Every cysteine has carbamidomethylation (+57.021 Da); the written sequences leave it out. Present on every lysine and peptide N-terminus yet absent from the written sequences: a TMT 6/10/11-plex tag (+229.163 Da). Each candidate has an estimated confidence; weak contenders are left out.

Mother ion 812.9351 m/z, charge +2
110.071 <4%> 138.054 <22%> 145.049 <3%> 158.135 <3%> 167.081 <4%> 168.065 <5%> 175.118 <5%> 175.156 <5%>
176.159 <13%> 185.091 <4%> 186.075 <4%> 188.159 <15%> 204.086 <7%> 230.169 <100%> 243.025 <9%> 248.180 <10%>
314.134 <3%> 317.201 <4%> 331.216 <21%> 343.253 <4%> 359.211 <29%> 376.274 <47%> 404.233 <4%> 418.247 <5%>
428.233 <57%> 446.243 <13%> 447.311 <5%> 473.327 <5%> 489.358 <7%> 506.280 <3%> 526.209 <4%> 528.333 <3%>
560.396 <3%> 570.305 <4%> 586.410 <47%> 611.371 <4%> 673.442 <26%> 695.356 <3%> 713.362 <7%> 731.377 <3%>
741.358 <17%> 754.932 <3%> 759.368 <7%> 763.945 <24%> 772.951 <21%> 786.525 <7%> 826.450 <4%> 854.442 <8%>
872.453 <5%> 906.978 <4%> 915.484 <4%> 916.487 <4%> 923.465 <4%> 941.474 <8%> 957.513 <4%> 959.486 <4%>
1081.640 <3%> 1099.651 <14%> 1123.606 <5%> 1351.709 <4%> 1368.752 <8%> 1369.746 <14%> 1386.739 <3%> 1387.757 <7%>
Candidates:
- ES[Phospho]PSEISPIK 98%
Mods: phosphorylation on S2 | Matched intensity: 61% | Cleavages seen: 7 of 9 | From protein: Wings apart-like protein homolog (WAPL, Q7Z5K2) | Species: Homo sapiens | Specificity: one end was not made by the enzyme | Residues the ladder does not order: P3-E5
Peak assignments:
m/z 376.274: y1
m/z 489.358: y2
m/z 586.410: y3
m/z 673.442: y4
m/z 786.525: y5
m/z 1099.651: y8
m/z 359.211: b1
m/z 526.209: b2
m/z 1081.640: y8-H2O
m/z 428.233: b2-H3PO4
m/z 741.358: b5-H3PO4
m/z 854.442: b6-H3PO4
m/z 941.474: b7-H3PO4
m/z 331.216: a1
m/z 763.945: prec-H3PO4 2+
m/z 167.081: internal PS-H2O
m/z 185.091: internal PS
m/z 314.134: internal PSE
m/z 230.169: tag ion

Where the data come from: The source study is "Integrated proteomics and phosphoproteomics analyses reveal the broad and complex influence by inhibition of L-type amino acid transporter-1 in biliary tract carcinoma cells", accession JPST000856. Organism(s): Homo sapiens. Recorded for this sample: strain: KKU-213; material: biliary tract cancer cells; extract: IMAC phosphopeptide enrichment. The sample was digested using trypsin. Note that the instrument was Q Exactive.